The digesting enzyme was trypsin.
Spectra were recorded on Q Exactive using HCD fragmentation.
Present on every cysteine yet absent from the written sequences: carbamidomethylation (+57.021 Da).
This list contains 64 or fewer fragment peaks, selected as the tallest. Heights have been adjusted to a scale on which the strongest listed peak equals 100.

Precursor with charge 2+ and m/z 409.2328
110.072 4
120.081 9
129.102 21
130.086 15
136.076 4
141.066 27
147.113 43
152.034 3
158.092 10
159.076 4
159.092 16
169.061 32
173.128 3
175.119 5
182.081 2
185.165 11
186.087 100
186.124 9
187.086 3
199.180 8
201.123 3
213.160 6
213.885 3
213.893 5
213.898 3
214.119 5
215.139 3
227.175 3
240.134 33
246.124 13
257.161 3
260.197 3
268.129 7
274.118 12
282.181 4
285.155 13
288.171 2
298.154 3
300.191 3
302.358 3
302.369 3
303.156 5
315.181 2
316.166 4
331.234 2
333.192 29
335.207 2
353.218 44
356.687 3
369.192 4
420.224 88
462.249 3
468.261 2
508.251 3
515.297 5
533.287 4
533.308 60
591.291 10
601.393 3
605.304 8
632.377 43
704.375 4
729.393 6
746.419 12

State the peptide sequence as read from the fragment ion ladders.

Precursor m/z 409.2328 at 2+ works out to 816.451 Da neutral mass.

y series from the C-terminal end, starting value H2O + H+ (19.018):
y1 147.113: +128.095 = K
y2 333.192: +186.079 = W
y3 420.224: +87.032 = S
y4 533.308: +113.084 = L/I
y5 632.377: +99.069 = V
y6 746.419: +114.042 = N
From the end of the y ladder to the whole peptide (MH+): 71.04 = A

b series, reading in from the N-terminus, initial value a proton (1.007):
b2 186.087: +185.080 = perhaps A + N, or G + Q (order unknown)
b3 285.155: +99.068 = V

The matched sequence, ANVISWK, has a theoretical mass of 816.449 Da. Caveat: nothing in these steps tells L from I.

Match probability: 0.99
Ion assignments:
b_2	186.087
y_3	420.224
y_4	533.308
y_1	147.113
y_5	632.377
b_2-NH3	169.061
y_2	333.192
y_1-H2O	129.102
Imm-W	159.092
y_1-NH3	130.086
internal SW-CO	246.124
b_3	285.155
y_6	746.419
internal SW	274.118
internal VI-CO	185.165
a_2	158.092
internal NV-CO	186.124
b_3-NH3	268.129
internal VI	213.160
y_6-NH3	729.393
internal NV	214.119
y_4-H2O	515.297
internal VIS-H2O	282.181
y_2-NH3	316.166
internal VIS	300.191
a_3	257.161
internal IS	201.123
internal IS-CO	173.128
y_2-H2O	315.181